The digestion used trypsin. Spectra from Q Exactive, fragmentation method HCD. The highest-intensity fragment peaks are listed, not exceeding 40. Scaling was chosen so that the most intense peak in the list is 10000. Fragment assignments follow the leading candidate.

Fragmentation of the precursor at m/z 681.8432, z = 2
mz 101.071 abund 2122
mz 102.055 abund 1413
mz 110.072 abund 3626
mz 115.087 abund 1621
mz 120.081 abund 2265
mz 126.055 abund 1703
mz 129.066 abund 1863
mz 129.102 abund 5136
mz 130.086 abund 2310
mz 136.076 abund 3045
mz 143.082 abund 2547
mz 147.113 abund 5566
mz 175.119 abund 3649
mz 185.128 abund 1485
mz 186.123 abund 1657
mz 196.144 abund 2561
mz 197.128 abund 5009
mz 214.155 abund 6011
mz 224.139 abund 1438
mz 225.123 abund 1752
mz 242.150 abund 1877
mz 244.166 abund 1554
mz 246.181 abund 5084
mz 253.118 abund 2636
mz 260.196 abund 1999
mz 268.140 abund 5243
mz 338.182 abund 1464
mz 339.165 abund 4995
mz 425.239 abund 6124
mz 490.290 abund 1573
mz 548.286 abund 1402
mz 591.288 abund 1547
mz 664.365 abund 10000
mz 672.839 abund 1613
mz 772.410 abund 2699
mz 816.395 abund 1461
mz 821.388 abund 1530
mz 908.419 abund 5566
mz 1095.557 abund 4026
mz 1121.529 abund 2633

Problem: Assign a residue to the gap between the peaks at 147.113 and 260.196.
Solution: The gap equals 113.083 and corresponds to leucine or isoleucine (L/I), which has a residue mass of 113.084.

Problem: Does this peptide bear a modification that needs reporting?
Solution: Nope.

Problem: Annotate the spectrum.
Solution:
101.071 → a1
102.055 → immonium E
129.102 → y1-H2O
130.086 → y1-NH3
147.113 → y1
214.155 → a2
224.139 → b2-H2O
225.123 → b2-NH3
242.150 → b2
260.196 → y2
338.182 → b3-H2O
339.165 → b3-NH3
490.290 → y4
672.839 → precursor-H2O++
821.388 → y7
908.419 → y8
1121.529 → y10

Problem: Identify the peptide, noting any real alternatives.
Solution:
* QINVSTDDTEIK: 99%

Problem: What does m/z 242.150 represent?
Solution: The identity of the m/z 242.150 peak is b2: the first 2 residues (QI), charge 1+.

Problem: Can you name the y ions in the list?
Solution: y1, y2, y4, y7, y8 and y10.

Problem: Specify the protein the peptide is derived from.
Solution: SD09427p (U4-U6-60K, Q9VVI0), residues 127 to 138.

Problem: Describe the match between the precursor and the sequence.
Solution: The deviation from the calculated m/z of 681.8410 is +3.2 ppm.